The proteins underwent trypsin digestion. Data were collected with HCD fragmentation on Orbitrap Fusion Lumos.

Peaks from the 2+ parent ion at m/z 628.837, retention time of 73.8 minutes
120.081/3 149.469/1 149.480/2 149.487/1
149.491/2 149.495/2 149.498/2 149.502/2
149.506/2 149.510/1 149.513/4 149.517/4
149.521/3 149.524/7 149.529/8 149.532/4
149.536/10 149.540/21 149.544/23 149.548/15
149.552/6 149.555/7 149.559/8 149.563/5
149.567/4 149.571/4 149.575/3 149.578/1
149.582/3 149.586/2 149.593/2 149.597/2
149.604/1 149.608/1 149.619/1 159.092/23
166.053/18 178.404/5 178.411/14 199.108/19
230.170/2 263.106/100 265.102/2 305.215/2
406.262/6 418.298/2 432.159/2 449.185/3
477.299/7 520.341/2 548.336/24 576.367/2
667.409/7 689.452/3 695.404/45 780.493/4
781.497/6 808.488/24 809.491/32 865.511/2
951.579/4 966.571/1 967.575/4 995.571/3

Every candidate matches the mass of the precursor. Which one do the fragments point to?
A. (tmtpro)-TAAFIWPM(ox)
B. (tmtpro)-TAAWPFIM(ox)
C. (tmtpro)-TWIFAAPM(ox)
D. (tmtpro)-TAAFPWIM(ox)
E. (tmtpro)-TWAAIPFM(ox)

The answer is A. Compare the matched b and y ions: 8 for A, 4 for B, 3 for C, 5 for D and 2 for E.

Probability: 99%
Assignments:
mz,ion
120.081,F immonium
159.092,W immonium
166.053,y1
199.108,y2-CH4SO
263.106,y2
305.215,tag ion
406.262,b1
449.185,y3
477.299,b2
520.341,a3
548.336,b3
667.409,a4
695.404,b4
780.493,a5
808.488,b5